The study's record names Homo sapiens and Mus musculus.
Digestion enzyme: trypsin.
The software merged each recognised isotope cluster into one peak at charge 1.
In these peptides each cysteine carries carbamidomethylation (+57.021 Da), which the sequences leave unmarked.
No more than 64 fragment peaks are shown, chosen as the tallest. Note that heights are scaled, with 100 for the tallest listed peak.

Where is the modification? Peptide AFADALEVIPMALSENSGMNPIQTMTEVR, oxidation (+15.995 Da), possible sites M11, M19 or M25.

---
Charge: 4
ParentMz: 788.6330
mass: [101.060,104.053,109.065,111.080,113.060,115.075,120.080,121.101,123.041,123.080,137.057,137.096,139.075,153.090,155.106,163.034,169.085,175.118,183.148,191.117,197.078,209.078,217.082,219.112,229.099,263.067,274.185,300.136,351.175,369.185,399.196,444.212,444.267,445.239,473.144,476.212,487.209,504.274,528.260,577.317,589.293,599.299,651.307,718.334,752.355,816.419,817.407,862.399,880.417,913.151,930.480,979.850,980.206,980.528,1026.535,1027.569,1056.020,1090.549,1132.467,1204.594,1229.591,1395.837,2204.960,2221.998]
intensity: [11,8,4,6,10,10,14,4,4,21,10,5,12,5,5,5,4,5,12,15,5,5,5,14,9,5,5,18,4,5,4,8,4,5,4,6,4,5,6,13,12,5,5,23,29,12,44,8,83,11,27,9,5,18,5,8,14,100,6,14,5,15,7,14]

Site = M25; peptide = AFADALEVIPMALSENSGMNPIQTM(+15.99)TEVR. M25 fits y6 at 752.355, y7 at 880.417 and y9 at 1090.549; the alternative, M19, fails to. The ions y6 at 752.355, y7 at 880.417 and y9 at 1090.549 fit M25 and not M11.

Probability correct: 99%
Identified fragments:
y1	175.118
y2	274.185
y4	504.274
y5	651.307
y6	752.355
y7	880.417
y9	1090.549
y10	1204.594
y20	2221.998
b2	219.112
b5	476.212
b6	589.293
b7	718.334
b8	817.407
b9	930.480
y7-CH4SO	816.419
y7-H2O	862.399
y20-NH3	2204.960
a2	191.117
int SE	217.082
int PM	229.099
int PMA	300.136
imm. M	104.053
imm. F	120.080